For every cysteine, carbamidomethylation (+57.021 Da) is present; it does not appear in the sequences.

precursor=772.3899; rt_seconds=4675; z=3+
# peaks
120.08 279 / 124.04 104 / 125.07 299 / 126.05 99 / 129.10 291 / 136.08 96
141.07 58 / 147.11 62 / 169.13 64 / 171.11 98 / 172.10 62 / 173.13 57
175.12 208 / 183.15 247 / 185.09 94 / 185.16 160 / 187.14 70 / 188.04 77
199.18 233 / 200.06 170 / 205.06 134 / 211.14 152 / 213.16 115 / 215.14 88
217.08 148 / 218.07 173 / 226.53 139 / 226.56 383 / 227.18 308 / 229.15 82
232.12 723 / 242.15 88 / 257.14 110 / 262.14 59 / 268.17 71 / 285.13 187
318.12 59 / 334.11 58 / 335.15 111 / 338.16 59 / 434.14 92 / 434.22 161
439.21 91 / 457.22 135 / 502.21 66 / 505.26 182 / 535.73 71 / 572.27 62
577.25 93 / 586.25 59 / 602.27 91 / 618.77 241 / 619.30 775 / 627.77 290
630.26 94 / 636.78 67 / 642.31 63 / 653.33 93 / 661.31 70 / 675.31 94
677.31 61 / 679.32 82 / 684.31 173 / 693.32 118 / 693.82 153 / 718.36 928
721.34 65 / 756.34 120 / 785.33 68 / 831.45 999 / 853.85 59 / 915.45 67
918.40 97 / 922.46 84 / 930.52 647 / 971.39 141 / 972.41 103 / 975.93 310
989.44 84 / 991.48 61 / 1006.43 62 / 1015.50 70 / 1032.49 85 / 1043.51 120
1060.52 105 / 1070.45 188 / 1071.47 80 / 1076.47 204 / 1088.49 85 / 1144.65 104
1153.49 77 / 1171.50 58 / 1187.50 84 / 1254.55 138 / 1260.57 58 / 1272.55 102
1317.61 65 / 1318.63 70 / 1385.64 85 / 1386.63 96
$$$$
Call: GM(ox)ESGGHIGEVTTLVLVNAVCR
Posterior probability: 99%
Chemical formula: C96H163N29O33S2 | Calculated mass: 2314.1410 Da | Precursor error: +3.0 ppm | Share of listed intensity explained: 45% | Protein: Enoyl-(Acyl-carrier-protein) reductase II (Ferpe_0889, H9UBV8) | Position in protein: 142-163 | Taxon: Fervidobacterium pennivorans | Specificity: one end was not made by the enzyme | Order taken from the database: G1-M2, S4-I8, G9-E10
Peak identities: 141.07 = b2-CH4SO | 171.11 = internal-IG | 175.12 = y1 | 185.16 = internal-LV-CO | 187.14 = internal-TL-CO | 205.06 = b2 | 213.16 = internal-LV | 215.14 = internal-TL | 217.08 = internal-ES | 318.12 = y2-NH3 | 334.11 = b3 | 335.15 = y2 | 434.22 = y3 | 505.26 = y4 | 535.73 = b11 2+ | 577.25 = b12-H2O 2+ | 586.25 = b12 2+ | 602.27 = y5-NH3 | 619.30 = y5 | 627.77 = b13-H2O 2+ | 636.78 = b13 2+ | 684.31 = b14-H2O 2+ | 693.32 = b14 2+ | 718.36 = y6 | 785.33 = b8 | 831.45 = y7 | 930.52 = y8 | 971.39 = b10 | 1070.45 = b11 | 1144.65 = y10 | 1153.49 = b12-H2O | 1171.50 = b12 | 1254.55 = b13-H2O | 1272.55 = b13 | 1385.64 = b14

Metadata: This sample is of Fervidobacterium pennivorans DSM 9078 origin. The digesting enzyme was trypsin. Analysis was carried out on Orbitrap Exploris 480.